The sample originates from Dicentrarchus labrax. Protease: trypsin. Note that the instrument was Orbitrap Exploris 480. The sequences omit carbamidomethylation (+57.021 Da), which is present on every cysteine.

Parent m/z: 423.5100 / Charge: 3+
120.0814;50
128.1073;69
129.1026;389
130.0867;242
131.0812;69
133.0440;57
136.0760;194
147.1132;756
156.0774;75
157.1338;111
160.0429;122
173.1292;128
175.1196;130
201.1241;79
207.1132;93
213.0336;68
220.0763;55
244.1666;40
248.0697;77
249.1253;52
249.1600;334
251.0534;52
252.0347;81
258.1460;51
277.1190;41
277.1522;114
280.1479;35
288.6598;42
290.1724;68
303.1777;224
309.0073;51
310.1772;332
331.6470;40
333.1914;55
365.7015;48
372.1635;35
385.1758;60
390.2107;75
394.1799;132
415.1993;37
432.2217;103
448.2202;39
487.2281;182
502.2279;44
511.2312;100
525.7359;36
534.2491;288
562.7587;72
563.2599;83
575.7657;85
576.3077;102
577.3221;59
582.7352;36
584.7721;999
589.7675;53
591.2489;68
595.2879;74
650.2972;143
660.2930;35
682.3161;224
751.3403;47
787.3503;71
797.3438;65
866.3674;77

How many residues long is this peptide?
Its length is 10 residues.

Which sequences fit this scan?
SCSFHSCQQK
Match probability: 99%

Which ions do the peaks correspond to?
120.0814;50 imm. F
128.1073;69 ?
129.1026;389 y1-H2O
130.0867;242 y1-NH3
131.0812;69 ?
133.0440;57 imm. C(cam)
136.0760;194 ?
147.1132;756 y1
156.0774;75 ?
157.1338;111 ?
160.0429;122 ?
173.1292;128 ?
175.1196;130 ?
201.1241;79 ?
207.1132;93 ?
213.0336;68 ?
220.0763;55 a2
244.1666;40 ?
248.0697;77 b2
249.1253;52 ?
249.1600;334 ?
251.0534;52 ?
252.0347;81 ?
258.1460;51 y2-NH3
277.1190;41 ?
277.1522;114 ?
280.1479;35 ?
288.6598;42 ?
290.1724;68 ?
303.1777;224 ?
309.0073;51 ?
310.1772;332 ?
331.6470;40 ?
333.1914;55 ?
365.7015;48 ?
372.1635;35 ?
385.1758;60 y6-H2O++
390.2107;75 ?
394.1799;132 y6++
415.1993;37 ?
432.2217;103 ?
448.2202;39 ?
487.2281;182 ?
502.2279;44 y8-H2O++
511.2312;100 y8++
525.7359;36 ?
534.2491;288 ?
562.7587;72 ?
563.2599;83 y4
575.7657;85 ?
576.3077;102 ?
577.3221;59 ?
582.7352;36 y9-NH3++
584.7721;999 ?
589.7675;53 ?
591.2489;68 y9++
595.2879;74 ?
650.2972;143 y5
660.2930;35 ?
682.3161;224 ?
751.3403;47 ?
787.3503;71 y6
797.3438;65 ?
866.3674;77 ?
Another precursor seems to contribute: VTNRDSYEQR [z=3] - y1 175.12, b2 201.12, y2 303.18, y3 432.22, y4 595.29, y5 682.32, y6 797.34